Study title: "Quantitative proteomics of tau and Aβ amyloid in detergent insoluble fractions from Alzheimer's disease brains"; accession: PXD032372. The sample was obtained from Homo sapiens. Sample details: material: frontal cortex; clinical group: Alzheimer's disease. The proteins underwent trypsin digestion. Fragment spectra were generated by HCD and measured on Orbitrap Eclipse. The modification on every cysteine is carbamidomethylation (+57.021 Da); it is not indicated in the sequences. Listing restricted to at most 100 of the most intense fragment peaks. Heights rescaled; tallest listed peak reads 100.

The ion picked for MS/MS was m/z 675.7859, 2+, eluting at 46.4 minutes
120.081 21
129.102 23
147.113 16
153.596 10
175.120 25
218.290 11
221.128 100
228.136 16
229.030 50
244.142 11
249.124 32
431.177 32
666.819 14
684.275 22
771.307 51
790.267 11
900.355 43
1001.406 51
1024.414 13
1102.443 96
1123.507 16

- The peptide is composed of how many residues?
  11 residues.

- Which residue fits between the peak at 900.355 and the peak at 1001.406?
  Gap: 101.051 | Match: threonine (T) | Residue mass: 101.048

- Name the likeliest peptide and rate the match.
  {"TFTTESCFSDR": 0.99}

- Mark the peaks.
  120.081: F immonium, 175.120: y1, 221.128: a2, 249.124: b2, 684.275: y5, 771.307: y6, 900.355: y7, 1001.406: y8, 1102.443: y9

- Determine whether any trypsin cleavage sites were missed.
  None present.

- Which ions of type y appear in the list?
  y1, y5, y6, y7, y8 and y9.

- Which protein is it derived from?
  Serine/threonine-protein kinase MRCK beta (CDC42BPB, Q9Y5S2), residues 402 to 412.